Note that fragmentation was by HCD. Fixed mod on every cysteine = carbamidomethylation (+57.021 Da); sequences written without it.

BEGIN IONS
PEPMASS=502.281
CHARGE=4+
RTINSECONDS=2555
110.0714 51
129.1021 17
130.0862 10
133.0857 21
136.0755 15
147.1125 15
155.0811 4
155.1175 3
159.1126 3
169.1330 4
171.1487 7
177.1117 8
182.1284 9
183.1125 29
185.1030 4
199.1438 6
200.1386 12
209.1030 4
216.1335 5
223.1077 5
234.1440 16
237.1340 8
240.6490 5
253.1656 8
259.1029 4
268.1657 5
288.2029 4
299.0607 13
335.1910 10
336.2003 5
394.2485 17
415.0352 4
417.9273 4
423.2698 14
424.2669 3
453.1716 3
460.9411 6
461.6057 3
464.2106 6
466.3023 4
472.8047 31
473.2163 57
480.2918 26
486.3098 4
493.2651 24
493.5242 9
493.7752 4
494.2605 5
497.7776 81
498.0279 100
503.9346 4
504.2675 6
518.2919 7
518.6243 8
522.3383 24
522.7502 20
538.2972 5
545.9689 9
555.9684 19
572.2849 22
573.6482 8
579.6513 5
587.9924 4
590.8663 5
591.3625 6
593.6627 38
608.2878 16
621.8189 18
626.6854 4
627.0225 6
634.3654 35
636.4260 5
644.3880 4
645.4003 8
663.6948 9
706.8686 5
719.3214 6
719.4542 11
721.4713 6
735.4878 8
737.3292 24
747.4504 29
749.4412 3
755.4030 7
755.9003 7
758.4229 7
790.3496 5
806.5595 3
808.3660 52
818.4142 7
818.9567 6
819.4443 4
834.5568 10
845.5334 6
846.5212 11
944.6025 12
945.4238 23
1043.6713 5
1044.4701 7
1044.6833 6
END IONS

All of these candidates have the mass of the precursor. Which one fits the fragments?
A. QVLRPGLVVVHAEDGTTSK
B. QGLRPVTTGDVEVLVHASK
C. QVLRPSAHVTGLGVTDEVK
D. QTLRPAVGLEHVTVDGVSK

A. Totals of matched b and y ions: 18 for A, 3 for B, 7 for C and 3 for D.

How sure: secure
Explained peaks: 110.0714 [imm. H], 129.1021 [y1-H2O], 130.0862 [y1-NH3], 147.1125 [y1], 155.0811 [internal-PG], 171.1487 [internal-VV-CO], 199.1438 [internal-VV], 200.1386 [a2], 209.1030 [internal-HA], 216.1335 [y2-H2O], 234.1440 [y2], 237.1340 [internal-VH], 240.6490 [b4-NH3 2+], 268.1657 [internal-PGL], 335.1910 [y3], 336.2003 [internal-VVH], 423.2698 [b8-H2O 2+], 424.2669 [internal-LRPG], 453.1716 [internal-HAED], 464.2106 [y9-H2O 2+], 466.3023 [internal-PGLVV], 472.8047 [b9-H2O 2+], 473.2163 [y9 2+], 480.2918 [b4-NH3], 493.2651 [y5], 497.7776 [prec-H2O 4+], 498.0279 [prec-NH3 4+], 503.9346 [y15 3+], 504.2675 [y15 3+ M+1], 522.3383 [b10-H2O 2+], 522.7502 [y10 2+], 555.9684 [y16 3+], 572.2849 [y11 2+], 590.8663 [b11-H2O 2+], 591.3625 [b11-NH3 2+], 593.6627 [y17 3+], 608.2878 [y6], 621.8189 [y12 2+], 626.6854 [y18 3+], 627.0225 [y18 3+ M+1], 634.3654 [b6-NH3], 706.8686 [y14 2+], 719.3214 [y7-H2O], 737.3292 [y7], 747.4504 [b7-NH3], 755.4030 [y15 2+], 755.9003 [y15 2+ M+1], 790.3496 [y8-H2O], 808.3660 [y8], 845.5334 [b8-H2O], 846.5212 [b8-NH3], 944.6025 [b9-H2O], 945.4238 [y9], 1043.6713 [b10-H2O], 1044.6833 [b10-H2O M+1]